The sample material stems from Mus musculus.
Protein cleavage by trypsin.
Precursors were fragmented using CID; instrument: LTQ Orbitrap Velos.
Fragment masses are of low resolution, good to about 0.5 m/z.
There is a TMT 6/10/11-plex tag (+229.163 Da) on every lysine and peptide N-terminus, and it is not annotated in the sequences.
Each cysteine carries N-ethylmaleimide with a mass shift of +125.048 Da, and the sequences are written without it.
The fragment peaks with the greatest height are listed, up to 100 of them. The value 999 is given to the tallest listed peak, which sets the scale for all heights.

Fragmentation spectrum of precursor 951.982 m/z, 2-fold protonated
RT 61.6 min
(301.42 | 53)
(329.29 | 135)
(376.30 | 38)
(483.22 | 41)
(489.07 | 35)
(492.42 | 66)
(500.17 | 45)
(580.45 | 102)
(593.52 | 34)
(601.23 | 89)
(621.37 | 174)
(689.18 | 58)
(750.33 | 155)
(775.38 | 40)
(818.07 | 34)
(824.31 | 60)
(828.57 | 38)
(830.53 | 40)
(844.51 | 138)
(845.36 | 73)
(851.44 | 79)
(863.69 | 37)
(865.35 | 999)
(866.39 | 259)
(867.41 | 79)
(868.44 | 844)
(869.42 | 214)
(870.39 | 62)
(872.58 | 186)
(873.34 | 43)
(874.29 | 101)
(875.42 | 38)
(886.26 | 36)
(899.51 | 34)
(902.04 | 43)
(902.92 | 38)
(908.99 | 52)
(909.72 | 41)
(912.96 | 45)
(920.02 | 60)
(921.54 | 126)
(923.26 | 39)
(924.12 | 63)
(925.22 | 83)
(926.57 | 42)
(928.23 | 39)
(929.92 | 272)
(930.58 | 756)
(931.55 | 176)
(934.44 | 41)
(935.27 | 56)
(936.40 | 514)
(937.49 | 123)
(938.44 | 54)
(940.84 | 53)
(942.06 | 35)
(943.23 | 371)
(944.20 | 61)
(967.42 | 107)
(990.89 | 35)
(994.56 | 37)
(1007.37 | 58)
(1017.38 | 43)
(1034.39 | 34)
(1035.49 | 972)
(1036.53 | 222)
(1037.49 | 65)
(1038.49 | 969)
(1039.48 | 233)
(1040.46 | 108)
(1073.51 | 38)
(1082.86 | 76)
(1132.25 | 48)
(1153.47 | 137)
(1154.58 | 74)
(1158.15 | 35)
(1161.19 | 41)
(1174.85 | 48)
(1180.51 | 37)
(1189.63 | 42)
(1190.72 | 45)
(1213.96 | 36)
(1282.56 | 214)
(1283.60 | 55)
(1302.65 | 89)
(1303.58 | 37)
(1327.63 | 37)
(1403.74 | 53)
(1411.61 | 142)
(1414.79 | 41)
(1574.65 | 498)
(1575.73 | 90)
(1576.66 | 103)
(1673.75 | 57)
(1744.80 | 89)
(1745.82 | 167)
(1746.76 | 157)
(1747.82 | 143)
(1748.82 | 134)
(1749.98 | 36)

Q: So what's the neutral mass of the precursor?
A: Subtract 1.00728 from the m/z and multiply the result by 2: 1901.949 Da.

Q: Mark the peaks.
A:
865.35  b5
1035.49  b7
1038.49  y9
868.44  y7
936.40  b6
1574.65  y13
943.23  precursor-H2O++
866.39  b5 M+1
1039.48  y9 M+1
1036.53  b7 M+1
869.42  y7 M+1
1282.56  y11
621.37  b3
750.33  b4
1411.61  y12
1153.47  y10
329.29  b1
937.49  b6 M+1
967.42  y8
1575.73  y13 M+1
601.23  y4
1302.65  b10
851.44  y7-NH3
1154.58  y10 M+1
1283.60  y11 M+1
1403.74  b11
500.17  y3
1017.38  b7-H2O
1189.63  b9
483.22  y3-NH3
1303.58  b10 M+1

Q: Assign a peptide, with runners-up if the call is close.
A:
- VYEEDAVPGLTPCR	firm, 99%